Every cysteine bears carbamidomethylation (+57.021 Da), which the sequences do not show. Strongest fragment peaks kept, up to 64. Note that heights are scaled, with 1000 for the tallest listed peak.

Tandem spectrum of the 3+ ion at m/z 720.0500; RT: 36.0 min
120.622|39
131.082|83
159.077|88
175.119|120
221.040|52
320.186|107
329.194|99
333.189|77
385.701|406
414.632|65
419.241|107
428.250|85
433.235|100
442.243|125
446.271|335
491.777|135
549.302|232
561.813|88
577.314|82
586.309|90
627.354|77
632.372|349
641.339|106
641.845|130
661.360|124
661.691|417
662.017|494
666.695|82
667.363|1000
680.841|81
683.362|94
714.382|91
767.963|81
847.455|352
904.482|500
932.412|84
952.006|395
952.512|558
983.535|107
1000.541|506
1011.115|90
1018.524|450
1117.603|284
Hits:
  ASPPITHHSIVNGQSSVLSAR	0.99
Modified residues: none
Share of listed intensity explained: 63%
Source protein: Forkhead box protein P2 (FOXP2, O15409)
Location: 307-327
Protein's organism: Homo sapiens
Stretches of unproven order: A1-S2, P4-I10, Q14-S15, S16-V17, S19-A20
Identified fragments: 175.119 -> y1, 333.189 -> y3, 446.271 -> y4, 632.372 -> y6, 847.455 -> y8, 904.482 -> y9, 1018.524 -> y10, 1117.603 -> y11, 952.006 -> y18^2, 1000.541 -> y19^2, 667.363 -> y19^3, 159.077 -> b2, 549.302 -> b6-H2O, 561.813 -> b11-H2O^2, 131.082 -> a2, 714.382 -> precursor-NH3^3, 586.309 -> int. PITHH, 683.362 -> int. PPITHH, 952.512 -> y18^2+i

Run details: The sample analysed here came from Homo sapiens. The protein sample was treated with trypsin for digestion. Precursor fragmentation: HCD.